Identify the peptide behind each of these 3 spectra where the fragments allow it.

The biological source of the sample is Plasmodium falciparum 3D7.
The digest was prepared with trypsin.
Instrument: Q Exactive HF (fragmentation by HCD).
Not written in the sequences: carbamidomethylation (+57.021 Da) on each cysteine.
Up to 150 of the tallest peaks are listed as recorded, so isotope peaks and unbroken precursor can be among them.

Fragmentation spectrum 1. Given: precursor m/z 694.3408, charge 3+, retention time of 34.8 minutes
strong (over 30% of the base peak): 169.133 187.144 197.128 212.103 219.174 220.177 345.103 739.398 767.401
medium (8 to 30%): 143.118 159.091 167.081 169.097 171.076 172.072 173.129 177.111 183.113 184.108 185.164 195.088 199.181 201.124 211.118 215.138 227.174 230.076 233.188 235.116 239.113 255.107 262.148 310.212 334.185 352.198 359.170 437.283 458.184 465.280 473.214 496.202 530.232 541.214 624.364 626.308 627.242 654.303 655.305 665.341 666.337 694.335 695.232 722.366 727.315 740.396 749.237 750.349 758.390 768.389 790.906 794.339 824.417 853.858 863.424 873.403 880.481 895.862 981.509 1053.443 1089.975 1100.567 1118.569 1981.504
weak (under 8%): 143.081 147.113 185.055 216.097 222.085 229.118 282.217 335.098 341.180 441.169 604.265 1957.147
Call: no reliable match

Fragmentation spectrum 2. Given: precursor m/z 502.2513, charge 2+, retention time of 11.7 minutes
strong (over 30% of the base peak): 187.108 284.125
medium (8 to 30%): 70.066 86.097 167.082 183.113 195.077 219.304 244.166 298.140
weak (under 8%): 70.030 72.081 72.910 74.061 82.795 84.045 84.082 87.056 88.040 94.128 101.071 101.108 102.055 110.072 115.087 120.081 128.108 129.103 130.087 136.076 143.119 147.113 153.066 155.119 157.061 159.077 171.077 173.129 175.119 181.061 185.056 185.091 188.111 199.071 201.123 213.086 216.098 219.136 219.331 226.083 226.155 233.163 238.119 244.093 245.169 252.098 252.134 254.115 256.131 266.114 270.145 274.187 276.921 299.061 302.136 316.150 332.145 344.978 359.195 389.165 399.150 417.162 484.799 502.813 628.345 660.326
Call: unassigned

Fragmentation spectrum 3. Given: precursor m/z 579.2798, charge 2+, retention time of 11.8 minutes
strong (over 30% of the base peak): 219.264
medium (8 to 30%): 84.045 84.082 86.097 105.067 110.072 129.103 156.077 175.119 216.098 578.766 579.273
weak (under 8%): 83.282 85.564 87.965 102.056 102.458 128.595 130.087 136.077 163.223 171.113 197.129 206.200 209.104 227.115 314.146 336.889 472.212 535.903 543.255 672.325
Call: unassigned